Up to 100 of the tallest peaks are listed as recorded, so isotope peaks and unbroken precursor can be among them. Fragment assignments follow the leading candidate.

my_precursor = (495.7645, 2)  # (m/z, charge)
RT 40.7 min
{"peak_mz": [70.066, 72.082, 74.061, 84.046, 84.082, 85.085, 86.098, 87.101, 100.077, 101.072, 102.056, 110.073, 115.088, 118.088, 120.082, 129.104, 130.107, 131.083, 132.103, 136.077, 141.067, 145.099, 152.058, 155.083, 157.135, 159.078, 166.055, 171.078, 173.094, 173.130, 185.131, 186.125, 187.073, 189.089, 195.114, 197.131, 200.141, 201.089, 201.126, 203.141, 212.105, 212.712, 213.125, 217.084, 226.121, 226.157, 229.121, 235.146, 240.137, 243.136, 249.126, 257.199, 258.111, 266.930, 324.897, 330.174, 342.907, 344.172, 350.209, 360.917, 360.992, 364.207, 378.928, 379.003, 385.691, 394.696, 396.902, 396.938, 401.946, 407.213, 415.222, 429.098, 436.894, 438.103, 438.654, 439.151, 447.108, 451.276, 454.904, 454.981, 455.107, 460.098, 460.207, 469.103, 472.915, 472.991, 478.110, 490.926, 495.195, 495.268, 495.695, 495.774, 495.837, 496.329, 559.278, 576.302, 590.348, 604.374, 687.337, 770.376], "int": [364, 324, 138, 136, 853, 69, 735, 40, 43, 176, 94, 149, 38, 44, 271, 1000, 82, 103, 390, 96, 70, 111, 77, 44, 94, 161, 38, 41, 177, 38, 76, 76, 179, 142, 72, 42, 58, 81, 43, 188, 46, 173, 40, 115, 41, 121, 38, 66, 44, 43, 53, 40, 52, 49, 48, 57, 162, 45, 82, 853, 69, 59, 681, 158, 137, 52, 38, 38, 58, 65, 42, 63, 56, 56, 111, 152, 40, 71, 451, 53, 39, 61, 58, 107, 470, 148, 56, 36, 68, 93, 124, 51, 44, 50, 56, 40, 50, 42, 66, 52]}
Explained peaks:
132.10,y(1)
203.14,y(2)
217.08,b(2)
460.21,b(4)
559.28,b(5)
687.34,b(6)
344.17,b(6)(2+)
394.70,b(7)(2+)
185.13,y(2)-H2O
415.22,y(4)-NH3
770.38,b(7)-H2O
385.69,b(7)-H2O(2+)
189.09,a(2)
72.08,V immonium
74.06,T immonium
84.05,E-H2O immonium
84.08,K-NH3 immonium
86.10,L/I immonium
101.07,Q immonium
102.06,E immonium
85.09,K-NH3 immonium iso1
87.10,L/I immonium iso1
Leading candidate: SEKDVQTAL (very high, 99%)
Calculated mass: 989.5029 Da; Precursor error: +11.6 ppm; Matched intensity: 30%; Bond coverage: 6 of 8; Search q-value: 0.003; Protein: 3-hydroxyacyl-CoA dehydrogenase type-2 (HSD17B10, Q99714); Taxon: Homo sapiens

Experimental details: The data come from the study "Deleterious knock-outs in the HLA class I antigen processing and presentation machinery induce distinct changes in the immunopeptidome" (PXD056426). Species of origin: Homo sapiens. Sample conditions: strain: HAP1; material: cultured cells; extract: HLA class I immunopeptides (W6/32 immunoprecipitation). Protease digestion: not performed. Spectra were recorded on Q Exactive HF using HCD fragmentation.